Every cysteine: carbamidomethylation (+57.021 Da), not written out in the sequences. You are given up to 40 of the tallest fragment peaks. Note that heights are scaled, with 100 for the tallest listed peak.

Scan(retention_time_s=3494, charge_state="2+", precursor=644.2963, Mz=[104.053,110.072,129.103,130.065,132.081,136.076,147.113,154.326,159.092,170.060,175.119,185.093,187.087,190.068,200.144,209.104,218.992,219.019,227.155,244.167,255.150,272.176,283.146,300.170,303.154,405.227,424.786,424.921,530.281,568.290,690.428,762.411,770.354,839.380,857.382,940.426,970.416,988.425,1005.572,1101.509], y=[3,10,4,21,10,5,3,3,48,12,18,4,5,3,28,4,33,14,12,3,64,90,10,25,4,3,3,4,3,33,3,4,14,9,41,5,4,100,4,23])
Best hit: WLMSSDYMVR 0.99
Modifications: none
Molecular formula: C57H86N14O16S2
Share of listed intensity explained: 60%
Bond coverage: 7 of 9
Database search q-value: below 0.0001
From protein: Protein Obscurin (Obsc, A8DYP0)
Residues: 4150-4159
Taxon: Drosophila melanogaster
Order taken from the database: S5-D6, M8-V9
Assigned peaks: 104.053 is Imm-M; 136.076 is Imm-Y; 159.092 is Imm-W; 175.119 is y1; 272.176 is a2; 300.170 is b2; 405.227 is y3; 568.290 is y4; 770.354 is y6; 839.380 is y7-H2O; 857.382 is y7; 970.416 is y8-H2O; 988.425 is y8; 1101.509 is y9

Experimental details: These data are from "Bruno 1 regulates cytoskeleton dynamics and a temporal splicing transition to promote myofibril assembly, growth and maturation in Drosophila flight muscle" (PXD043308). The sample under study is from Drosophila melanogaster. Recorded for this sample: material: flight muscle. The protein sample was treated with trypsin for digestion. Instrument: Q Exactive HF, HCD.